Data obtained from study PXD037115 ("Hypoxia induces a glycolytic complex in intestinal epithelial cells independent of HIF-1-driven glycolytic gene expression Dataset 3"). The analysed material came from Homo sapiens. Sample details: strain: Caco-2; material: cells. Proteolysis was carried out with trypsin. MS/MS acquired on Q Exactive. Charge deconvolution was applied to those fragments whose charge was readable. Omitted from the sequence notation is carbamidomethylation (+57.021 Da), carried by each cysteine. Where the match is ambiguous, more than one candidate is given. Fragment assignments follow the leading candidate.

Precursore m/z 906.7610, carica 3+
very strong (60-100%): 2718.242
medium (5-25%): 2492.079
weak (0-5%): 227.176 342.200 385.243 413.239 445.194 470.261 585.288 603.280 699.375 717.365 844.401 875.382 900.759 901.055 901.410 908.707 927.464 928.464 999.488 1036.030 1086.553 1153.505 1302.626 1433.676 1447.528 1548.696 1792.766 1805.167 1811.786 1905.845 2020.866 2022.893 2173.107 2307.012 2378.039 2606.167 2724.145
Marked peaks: {"y6": 844.40, "y10": 1302.63, "y11 +M": 1433.68, "y12 +D": 1548.70, "y14 +ED": 1792.77, "y15 +I": 1905.85, "y16 +D": 2020.87, "y19++ +GDL": 1153.51, "y21 +DA": 2492.08, "b2 +LL": 227.18, "b3 +D": 342.20, "b4 +A": 413.24, "b5 +G": 470.26, "b6 +D": 585.29, "a4": 385.24, "precursor-H2O+++": 900.76, "precursor": 2718.24}
Peptide matches: {"LLDAGDLDIEDDMKAQMNCFYLK": "99%"}
Chemical formula: C117H184N28O40S3
Precursor mass error: +8.3 ppm
Bond coverage: 12 of 22
From protein: Hypoxia-inducible factor 1-alpha (HIF1A, Q16665)
Stretches of unproven order: E10-D11, K14-M17, N18-K23